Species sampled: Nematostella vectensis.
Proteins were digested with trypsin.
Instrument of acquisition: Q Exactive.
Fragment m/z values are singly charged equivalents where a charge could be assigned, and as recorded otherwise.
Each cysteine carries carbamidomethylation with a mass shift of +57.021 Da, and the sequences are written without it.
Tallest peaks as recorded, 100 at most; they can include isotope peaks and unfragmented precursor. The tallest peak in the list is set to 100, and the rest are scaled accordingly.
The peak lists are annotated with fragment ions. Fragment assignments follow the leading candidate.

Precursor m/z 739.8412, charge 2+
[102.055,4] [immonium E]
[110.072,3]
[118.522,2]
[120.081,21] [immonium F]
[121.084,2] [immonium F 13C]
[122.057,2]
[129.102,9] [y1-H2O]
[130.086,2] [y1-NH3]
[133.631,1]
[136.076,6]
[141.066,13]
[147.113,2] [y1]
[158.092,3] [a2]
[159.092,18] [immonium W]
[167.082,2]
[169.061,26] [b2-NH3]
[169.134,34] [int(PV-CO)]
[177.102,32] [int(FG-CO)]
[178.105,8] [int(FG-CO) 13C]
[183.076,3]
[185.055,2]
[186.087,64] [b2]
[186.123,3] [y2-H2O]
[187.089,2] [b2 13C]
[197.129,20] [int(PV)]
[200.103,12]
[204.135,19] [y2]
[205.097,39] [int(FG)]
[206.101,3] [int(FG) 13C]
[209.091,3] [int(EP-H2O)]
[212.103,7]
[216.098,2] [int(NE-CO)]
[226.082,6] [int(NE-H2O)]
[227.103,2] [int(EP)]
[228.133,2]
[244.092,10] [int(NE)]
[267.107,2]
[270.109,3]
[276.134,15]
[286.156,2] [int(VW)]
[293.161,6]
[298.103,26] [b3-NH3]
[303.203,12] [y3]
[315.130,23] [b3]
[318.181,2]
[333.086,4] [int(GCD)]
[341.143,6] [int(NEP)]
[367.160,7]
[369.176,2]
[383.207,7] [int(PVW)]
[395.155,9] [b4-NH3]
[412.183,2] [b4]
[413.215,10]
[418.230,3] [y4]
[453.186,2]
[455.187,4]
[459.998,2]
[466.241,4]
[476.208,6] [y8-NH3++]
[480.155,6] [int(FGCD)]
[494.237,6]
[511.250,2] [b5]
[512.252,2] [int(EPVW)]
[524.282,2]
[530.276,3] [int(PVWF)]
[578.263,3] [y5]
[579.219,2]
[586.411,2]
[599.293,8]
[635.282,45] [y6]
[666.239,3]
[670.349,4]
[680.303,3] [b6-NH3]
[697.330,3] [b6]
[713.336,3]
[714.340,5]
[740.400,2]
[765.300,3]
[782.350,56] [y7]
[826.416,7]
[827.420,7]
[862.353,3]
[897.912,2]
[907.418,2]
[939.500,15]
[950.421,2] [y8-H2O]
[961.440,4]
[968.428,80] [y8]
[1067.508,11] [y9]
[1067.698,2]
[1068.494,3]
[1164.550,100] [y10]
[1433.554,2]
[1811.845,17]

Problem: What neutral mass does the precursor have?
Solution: A neutral mass of 1477.668 Da follows from (m/z − 1.00728) × 2.

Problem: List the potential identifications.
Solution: ANEPVWFGCDVGK
Match confidence: 99%

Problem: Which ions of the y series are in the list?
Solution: y1, y2, y3, y4, y5, y6, y7, y8, y9 and y10.

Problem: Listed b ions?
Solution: b2, b3, b4, b5 and b6.

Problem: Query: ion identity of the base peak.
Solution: The signal at m/z 1164.550 corresponds to y10, namely the last 10 residues (PVWFGCDVGK), charge 1+.

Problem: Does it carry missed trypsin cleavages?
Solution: Zero.